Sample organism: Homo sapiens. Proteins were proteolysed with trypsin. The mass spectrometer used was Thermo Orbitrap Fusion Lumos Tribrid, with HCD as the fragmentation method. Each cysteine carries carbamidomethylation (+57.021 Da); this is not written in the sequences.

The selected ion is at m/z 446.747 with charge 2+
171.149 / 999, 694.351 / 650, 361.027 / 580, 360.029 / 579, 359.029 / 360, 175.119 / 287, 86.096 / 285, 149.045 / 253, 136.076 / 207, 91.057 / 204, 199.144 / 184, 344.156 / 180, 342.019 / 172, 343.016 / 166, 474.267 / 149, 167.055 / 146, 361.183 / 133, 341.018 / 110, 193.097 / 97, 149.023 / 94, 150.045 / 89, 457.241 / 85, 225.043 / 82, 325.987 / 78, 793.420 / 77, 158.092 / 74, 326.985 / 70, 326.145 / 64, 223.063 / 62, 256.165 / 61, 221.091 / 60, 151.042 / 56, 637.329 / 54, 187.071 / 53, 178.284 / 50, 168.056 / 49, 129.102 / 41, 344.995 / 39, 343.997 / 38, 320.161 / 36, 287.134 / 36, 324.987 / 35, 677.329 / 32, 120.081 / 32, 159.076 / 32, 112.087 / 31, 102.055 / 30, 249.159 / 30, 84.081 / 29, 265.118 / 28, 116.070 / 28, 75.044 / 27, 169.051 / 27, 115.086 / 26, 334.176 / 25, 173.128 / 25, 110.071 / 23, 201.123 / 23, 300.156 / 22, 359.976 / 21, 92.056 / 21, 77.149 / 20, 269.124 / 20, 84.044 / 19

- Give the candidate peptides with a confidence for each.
  VVGYIGER
Confidence in the match: 99%

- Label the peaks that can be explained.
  {"imm E-H2O": 84.044, "imm L/I": 86.096, "imm E": 102.055, "imm R-NH3": 112.087, "imm Y": 136.076, "y_1-NH3": 158.092, "internal GE-CO": 159.076, "a_2": 171.149, "y_1": 175.119, "internal GE": 187.071, "internal GY-CO": 193.097, "b_2": 199.144, "internal GY": 221.091, "b_3": 256.165, "y_2-NH3": 287.134, "internal IGE": 300.156, "internal VGY": 320.161, "internal GYI": 334.176, "y_3-NH3": 344.156, "y_3": 361.183, "y_4-NH3": 457.241, "y_4": 474.267, "y_5": 637.329, "y_6-NH3": 677.329, "y_6": 694.351, "y_7": 793.420}

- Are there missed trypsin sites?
  It has none.

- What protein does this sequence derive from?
  Pro-epidermal growth factor (EGF, P01133), residues 1004 to 1011.

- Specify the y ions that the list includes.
  y1, y3, y4, y5, y6 and y7.